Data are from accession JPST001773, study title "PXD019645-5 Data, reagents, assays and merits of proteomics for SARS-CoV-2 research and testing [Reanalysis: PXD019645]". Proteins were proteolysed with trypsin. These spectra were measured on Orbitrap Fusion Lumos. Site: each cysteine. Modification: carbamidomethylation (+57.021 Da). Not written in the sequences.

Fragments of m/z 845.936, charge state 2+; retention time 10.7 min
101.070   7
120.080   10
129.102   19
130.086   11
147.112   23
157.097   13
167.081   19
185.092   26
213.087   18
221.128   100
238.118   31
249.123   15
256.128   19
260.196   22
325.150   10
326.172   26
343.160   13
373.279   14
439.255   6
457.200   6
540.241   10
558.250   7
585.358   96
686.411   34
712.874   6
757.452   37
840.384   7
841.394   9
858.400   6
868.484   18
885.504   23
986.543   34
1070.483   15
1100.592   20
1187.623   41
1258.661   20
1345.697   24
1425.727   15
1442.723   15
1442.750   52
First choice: TFPSASNTQATPDLLK
Probability: 99%
PTMs: none
Matched intensity: 92%
Stretches of unproven order: T1-F2, P12-D13
Assigned peaks: a2 221.128; y5 585.358; y14 1442.750; y11 1187.623; y7 757.452; y9 986.543; y6 686.411; internal-PSA-H2O 238.118; internal-PDL 326.172; internal-PS 185.092; y13 1345.697; y8 885.504; y1 147.112; y2 260.196; y12 1258.661; y10 1100.592; internal-PSA 256.128; internal-PS-H2O 167.081; y1-H2O 129.102; y8-NH3 868.484; internal-PD 213.087; y14-NH3 1425.727; b2 249.123; y3 373.279; internal-PS-CO 157.097; internal-PSAS 343.160; y1-NH3 130.086; F immonium 120.080; Q immonium 101.070; internal-PSASNT 558.250; internal-PSASN 457.200; internal-PDLL 439.255; y14-H2O^2 712.874